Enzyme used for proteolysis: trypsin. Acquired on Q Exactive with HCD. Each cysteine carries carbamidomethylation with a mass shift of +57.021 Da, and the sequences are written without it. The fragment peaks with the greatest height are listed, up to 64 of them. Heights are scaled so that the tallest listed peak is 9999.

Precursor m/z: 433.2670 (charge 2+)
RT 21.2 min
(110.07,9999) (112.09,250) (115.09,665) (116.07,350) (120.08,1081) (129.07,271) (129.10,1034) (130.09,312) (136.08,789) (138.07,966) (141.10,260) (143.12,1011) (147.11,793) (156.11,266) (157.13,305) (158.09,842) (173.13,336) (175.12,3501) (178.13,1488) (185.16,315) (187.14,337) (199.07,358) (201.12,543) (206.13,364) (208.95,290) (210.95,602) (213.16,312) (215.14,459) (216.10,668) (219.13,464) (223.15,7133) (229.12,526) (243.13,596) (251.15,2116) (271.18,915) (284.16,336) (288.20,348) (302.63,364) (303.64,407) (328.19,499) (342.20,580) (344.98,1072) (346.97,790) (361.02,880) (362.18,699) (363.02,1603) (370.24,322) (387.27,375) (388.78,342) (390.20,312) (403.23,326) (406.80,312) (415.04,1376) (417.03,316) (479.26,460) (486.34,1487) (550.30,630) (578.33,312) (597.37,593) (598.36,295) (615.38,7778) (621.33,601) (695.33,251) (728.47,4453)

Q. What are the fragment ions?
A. 110.07 imm(H), 112.09 imm(R-NH3), 158.09 y1-NH3, 175.12 y1, 185.16 int(VL-CO), 201.12 int(EV-CO), 213.16 int(VL), 215.14 int(IE-CO), 223.15 a2, 229.12 int(EV), 243.13 int(IE), 251.15 b2, 271.18 y2-NH3, 288.20 y2, 328.19 int(EVV), 342.20 int(IEV), 362.18 b3-H2O, 370.24 y3-NH3, 387.27 y3, 479.26 b4, 486.34 y4, 578.33 b5, 597.37 y5-H2O, 598.36 y5-NH3, 615.38 y5, 728.47 y6

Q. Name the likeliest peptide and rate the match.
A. HIEVVLR
Assignment confidence: 0.99

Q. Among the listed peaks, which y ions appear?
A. y1, y2, y3, y4, y5 and y6.